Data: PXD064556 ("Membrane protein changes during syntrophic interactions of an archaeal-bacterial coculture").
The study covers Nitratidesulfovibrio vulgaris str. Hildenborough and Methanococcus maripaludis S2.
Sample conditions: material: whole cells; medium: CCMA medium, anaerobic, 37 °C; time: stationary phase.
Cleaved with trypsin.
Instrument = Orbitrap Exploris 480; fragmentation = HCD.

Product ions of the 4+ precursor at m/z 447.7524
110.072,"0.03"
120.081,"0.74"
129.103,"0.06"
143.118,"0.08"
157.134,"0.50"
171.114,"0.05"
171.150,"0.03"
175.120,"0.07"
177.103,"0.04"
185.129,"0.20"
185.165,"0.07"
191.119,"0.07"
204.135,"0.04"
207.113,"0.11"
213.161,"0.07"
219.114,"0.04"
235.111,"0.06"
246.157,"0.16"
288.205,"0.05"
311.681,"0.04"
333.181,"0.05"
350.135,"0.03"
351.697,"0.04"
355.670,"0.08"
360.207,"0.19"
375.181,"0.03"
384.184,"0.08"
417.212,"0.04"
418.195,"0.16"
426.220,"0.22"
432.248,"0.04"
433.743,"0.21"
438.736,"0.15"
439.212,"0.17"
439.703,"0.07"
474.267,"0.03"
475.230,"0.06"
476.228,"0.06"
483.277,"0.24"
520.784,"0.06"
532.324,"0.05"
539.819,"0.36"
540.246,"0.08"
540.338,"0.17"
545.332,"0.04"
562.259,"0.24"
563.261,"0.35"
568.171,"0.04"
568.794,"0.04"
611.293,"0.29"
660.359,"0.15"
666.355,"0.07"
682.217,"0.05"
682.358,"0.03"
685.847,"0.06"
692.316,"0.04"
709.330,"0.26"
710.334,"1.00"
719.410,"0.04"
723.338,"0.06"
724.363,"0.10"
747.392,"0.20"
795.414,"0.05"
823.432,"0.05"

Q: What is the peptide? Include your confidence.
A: NRPGDAVLVFPHGRPR
Assignment confidence: confident, 99%

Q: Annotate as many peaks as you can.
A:
120.081	Imm-F
539.819	y9^2
611.293	b6
483.277	y8^2
433.743	y7^2
360.207	y6^2
439.212	int(FPHG)
175.120	y1
719.410	y6
311.681	y5^2
351.697	y6-NH3^2
110.072	Imm-H
474.267	y13^3
Likely also present: FSDIVEGK, charge 2, m/z 447.73; its peaks: y2 204.135, y3 333.181, b3 350.135, y4 432.248, y5 545.332, y6 660.359, y7 747.392